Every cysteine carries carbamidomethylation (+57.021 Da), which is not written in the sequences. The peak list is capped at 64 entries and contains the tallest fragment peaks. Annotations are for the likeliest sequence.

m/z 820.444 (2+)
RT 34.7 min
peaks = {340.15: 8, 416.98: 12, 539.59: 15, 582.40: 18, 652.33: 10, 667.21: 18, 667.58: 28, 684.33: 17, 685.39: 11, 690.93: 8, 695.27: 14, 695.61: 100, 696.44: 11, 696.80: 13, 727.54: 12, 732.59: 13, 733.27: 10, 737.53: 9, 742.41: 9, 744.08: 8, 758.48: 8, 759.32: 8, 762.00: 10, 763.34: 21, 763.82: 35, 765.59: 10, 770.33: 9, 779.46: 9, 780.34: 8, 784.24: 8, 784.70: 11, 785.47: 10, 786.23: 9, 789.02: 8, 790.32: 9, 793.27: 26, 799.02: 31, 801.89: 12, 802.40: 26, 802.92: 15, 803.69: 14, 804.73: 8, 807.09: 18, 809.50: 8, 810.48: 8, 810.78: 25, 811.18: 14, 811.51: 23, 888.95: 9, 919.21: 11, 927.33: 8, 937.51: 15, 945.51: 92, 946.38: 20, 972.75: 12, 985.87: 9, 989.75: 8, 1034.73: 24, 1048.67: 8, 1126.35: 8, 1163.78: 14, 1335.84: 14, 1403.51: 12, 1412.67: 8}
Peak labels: 582.40 (b5), 667.58 (a6), 695.61 (b6), 696.44 (b6 isotope), 811.51 (precursor-H2O²⁺), 945.51 (y9), 946.38 (y9 isotope), 1034.73 (b9), 1163.78 (b10), 1335.84 (b12)
Possible identities:
- ARIQLIPQNEGDASK, 0.99
Mods: none
Monoisotopic mass: 1638.8689 Da
Intensity explained: 34%
Precursor neutral mass: 1638.873 Da

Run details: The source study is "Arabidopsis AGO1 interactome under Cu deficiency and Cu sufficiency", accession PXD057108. Origin (species): Arabidopsis thaliana. Conditions of this sample: strain: Col-0; material: seedlings; time: 12 days growth; extract: Strep-Tactin affinity purification of TST-AGO1 complexes. The proteins had been digested by trypsin. Instrument: Orbitrap Fusion; fragmentation: CID. Expect fragment mass errors of up to 0.5 m/z.